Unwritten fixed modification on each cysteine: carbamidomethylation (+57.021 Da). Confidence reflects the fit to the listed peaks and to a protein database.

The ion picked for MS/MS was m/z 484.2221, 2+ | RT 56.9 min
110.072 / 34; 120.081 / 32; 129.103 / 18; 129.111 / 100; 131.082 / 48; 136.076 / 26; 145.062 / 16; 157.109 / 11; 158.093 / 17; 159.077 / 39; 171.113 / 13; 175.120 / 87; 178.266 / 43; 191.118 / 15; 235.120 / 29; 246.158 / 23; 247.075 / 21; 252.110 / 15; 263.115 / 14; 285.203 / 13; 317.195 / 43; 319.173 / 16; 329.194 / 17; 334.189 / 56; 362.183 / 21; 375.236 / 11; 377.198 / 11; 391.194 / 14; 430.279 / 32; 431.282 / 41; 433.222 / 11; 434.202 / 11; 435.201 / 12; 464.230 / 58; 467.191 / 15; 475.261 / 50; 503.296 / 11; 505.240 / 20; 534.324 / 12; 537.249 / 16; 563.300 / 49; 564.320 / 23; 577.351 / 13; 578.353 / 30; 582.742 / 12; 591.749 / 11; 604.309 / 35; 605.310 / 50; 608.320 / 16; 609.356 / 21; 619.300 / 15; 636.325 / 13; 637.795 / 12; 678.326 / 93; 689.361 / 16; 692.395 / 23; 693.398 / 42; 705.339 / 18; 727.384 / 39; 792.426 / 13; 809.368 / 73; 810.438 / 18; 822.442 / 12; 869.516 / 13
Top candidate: SAMDVSMAR (very high, 99%)
PTMs: none; Molecular formula: C37H66N12O14S2; Calculated monoisotopic mass: 966.4263 Da; Precursor mass error: +3.5 ppm; Cleavages seen: 7 of 8; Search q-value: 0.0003; Protein: 3-methyl-2-oxobutanoate dehydrogenase (2-methylpropanoyl-transferring) (bkDa2, Q2K1B4); Location: 12-20
Peaks accounted for:
131.08	a2
157.11	y1-18
158.09	y1-17
159.08	b2
175.12	y1
246.16	y2
377.20	y3
464.23	y4
563.30	y5
678.33	y6
809.37	y7

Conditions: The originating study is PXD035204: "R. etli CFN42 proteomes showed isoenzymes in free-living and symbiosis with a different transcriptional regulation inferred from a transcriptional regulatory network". organism=Rhizobium etli CFN 42. The digesting enzyme was trypsin. Which instrument and fragmentation? LTQ and HCD.